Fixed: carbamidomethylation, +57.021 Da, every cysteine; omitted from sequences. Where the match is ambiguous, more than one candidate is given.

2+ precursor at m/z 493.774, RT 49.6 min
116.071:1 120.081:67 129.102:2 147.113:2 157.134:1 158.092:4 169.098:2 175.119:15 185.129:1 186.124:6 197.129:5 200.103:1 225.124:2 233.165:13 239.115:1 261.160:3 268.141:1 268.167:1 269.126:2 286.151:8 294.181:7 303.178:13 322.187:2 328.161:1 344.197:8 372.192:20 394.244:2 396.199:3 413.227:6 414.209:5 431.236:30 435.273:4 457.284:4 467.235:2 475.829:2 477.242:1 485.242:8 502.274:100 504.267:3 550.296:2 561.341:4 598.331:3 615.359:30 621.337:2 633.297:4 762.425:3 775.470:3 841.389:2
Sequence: (pyro)-QLFLAQQR
Probability correct: 0.99
Runners-up: none close
Modifications: cyclisation to pyroglutamate on the N-terminus
Intensity explained: 84%
Cleavages seen: 6 of 7
Species: Homo sapiens
Residues whose order the peaks leave open: Q1-L2
Explained peaks: 120.081 [immonium F], 157.134 [internal LA-CO], 158.092 [y1-NH3], 175.119 [y1], 185.129 [internal LA], 197.129 [a2], 200.103 [internal AQ], 225.124 [b2], 233.165 [internal LF-CO], 261.160 [internal LF], 286.151 [y2-NH3], 303.178 [y2], 328.161 [internal AQQ], 344.197 [a3], 372.192 [b3], 413.227 [y3-H2O], 414.209 [y3-NH3], 431.236 [y3], 485.242 [y4-NH3], 502.274 [y4], 598.331 [y5-NH3], 615.359 [y5], 762.425 [y6]

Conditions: Sample organism: Homo sapiens. Cleaved with trypsin. The experiment used HCD for fragmentation.